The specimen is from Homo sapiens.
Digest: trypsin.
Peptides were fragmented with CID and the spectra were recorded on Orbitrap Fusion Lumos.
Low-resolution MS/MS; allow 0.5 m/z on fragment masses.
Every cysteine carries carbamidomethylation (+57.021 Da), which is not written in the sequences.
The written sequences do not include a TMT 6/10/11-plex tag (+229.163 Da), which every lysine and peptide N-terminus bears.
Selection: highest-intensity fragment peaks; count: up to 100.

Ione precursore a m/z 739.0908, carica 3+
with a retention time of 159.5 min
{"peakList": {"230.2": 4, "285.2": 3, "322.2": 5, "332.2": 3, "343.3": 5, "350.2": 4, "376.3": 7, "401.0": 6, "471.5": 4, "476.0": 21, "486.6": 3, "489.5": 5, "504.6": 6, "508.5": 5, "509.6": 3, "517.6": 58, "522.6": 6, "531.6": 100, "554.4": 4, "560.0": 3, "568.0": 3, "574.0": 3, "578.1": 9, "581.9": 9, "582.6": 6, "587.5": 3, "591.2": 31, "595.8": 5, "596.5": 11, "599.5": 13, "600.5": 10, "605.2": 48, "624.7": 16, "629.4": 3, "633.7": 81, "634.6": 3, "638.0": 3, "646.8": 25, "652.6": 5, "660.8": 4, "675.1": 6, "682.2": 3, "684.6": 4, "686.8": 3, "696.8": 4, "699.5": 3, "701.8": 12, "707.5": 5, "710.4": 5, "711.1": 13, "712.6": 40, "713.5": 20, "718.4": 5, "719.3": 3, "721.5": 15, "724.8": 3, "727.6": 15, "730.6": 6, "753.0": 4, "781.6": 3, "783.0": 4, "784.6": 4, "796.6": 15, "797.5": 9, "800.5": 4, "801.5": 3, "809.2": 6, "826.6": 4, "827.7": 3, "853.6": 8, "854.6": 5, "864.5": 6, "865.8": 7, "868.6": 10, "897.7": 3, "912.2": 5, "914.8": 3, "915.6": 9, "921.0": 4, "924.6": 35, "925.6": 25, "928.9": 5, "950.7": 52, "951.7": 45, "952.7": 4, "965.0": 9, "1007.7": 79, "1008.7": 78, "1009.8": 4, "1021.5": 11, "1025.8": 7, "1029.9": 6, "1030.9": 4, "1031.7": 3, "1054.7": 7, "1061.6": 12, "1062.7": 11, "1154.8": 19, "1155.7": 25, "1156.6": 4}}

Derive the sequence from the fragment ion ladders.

A precursor at m/z 739.0908 with charge 3+ means a neutral mass of 2214.251 Da.

y ions, from the C-terminus, starting at water plus a proton (19.018):
y? 600.5: +581.5 = a gap of unknown composition
y? 699.5: +99.0 = V
y? 796.6: +97.1 = P
y? 853.6: +57.0 = G
y? 950.7: +97.1 = P
y? 1007.7: +57.0 = G
y? 1154.8: +147.1 = F
How far from the last y ion to MH+? 1060.5 = a gap of unknown composition

b series, N-terminal end first, starting from the mass of a proton (1.007):
b1 343.3: +342.3 = L/I with the terminal +229.16
b2 471.5: +128.2 = Q
b3 599.5: +128.0 = Q
b4 712.6: +113.1 = L/I
b6 924.6: +212.0 = tentatively D + P, or L/I + V, order unknown
b7 1061.6: +137.0 = H

Result: LQQL[212.0]HFGPGPV[581.5], incomplete where a mass is shown. Read L as L or I.

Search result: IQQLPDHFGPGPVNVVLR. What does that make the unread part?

212.0: PD, 212.080 by calculation
581.5: NVVLR, 581.365 by calculation
The peptide's calculated mass is 2214.248 Da.

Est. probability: 99%
Peaks accounted for: b1+ (343.3), b2+ (471.5), y9++ (476.0), b7++ (531.6), y11++ (578.1), b3+ (599.5), y5+ (600.5), b8++ (605.2), b9++ (633.7), y12++ (646.8), y6+ (699.5), b11++ (710.4), b4+ (712.6), b4+ M+1 (713.5), y7+ (796.6), y7+ M+1 (797.5), y8+ (853.6), y8+ M+1 (854.6), b6+ (924.6), b6+ M+1 (925.6), y9+ (950.7), y10+ (1007.7), b17++ (1021.5), b7+ (1061.6), y11+ (1154.8)